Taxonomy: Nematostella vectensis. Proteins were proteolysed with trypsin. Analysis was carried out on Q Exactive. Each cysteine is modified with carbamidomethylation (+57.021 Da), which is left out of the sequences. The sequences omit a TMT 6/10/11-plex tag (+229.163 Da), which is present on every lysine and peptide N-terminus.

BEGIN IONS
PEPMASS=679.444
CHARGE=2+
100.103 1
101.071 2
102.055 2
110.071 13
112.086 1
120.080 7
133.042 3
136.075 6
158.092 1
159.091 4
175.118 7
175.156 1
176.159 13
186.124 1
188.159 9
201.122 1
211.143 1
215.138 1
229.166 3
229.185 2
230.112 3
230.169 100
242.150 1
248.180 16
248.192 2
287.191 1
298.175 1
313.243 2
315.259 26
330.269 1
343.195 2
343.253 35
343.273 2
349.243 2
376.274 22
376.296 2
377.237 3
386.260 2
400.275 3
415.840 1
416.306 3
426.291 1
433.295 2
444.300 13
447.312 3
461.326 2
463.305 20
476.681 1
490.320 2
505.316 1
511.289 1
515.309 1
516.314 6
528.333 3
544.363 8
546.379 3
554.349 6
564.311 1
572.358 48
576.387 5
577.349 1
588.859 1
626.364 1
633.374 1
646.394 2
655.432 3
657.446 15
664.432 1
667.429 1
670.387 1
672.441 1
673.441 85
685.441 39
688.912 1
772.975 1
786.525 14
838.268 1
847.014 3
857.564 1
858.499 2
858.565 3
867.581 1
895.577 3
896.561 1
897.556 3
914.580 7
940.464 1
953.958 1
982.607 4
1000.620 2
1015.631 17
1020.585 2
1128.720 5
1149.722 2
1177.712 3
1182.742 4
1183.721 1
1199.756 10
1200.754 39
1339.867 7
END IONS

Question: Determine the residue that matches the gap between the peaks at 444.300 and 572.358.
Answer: Observed 128.058, residue mass 128.059, matched to glutamine (Q).

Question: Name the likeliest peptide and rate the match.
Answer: LTQLPLSK
Confidence: very strong

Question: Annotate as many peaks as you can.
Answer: 101.071 [Q immonium], 201.122 [internal LS], 211.143 [internal LP], 230.112 [internal TQ], 230.169 [cleaved tag], 242.150 [internal QL], 298.175 [internal PLS], 315.259 [a1], 343.195 [internal TQL], 343.253 [b1], 376.274 [y1], 416.306 [a2], 426.291 [b2-H2O], 444.300 [b2], 463.305 [y2], 544.363 [a3], 554.349 [b3-H2O], 572.358 [b3], 576.387 [y3], 655.432 [y4-H2O], 657.446 [a4], 667.429 [b4-H2O], 673.441 [y4], 685.441 [b4], 786.525 [y5], 867.581 [a6], 895.577 [b6], 897.556 [y6-NH3], 914.580 [y6], 982.607 [b7], 1015.631 [y7]

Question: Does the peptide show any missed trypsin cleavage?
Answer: The peptide contains none.

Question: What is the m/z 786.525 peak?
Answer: m/z 786.525 is assigned as y5, that is, the last 5 residues (LPLSK), charge 1+.

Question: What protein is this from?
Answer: Chromatin accessibility complex protein 1 (NEMVEDRAFT_v1g239929, A7RQA2), residues 13 to 20.